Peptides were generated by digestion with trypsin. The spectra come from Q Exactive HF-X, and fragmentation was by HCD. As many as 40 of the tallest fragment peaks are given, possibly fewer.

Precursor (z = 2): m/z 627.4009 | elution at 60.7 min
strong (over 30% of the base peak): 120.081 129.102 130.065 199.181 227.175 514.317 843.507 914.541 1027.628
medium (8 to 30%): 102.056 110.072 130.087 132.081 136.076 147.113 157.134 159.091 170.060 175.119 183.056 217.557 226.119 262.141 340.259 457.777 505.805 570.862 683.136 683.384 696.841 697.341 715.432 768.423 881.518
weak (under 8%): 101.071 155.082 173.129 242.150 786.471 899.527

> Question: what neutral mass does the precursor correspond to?
Applying (m/z − 1.00728) × 2 yields 1252.787 Da.

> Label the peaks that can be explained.
| m/z | ion |
|---|---|
| 129.102 | y1-H2O |
| 130.087 | y1-NH3 |
| 147.113 | y1 |
| 199.181 | a2 |
| 227.175 | b2 |
| 242.150 | LAG internal |
| 262.141 | y2 |
| 340.259 | b3 |
| 457.777 | y9^2 |
| 505.805 | y10-NH3^2 |
| 514.317 | y10^2 |
| 570.862 | y11^2 |
| 843.507 | y8 |
| 914.541 | y9 |
| 1027.628 | y10 |

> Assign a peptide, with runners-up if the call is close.
LILAGALRIADK [0.99]

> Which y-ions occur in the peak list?
y1, y2, y8, y9, y10 and y11.

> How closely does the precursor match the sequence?
By calculation the m/z is 627.4006, which means an error of +0.4 ppm.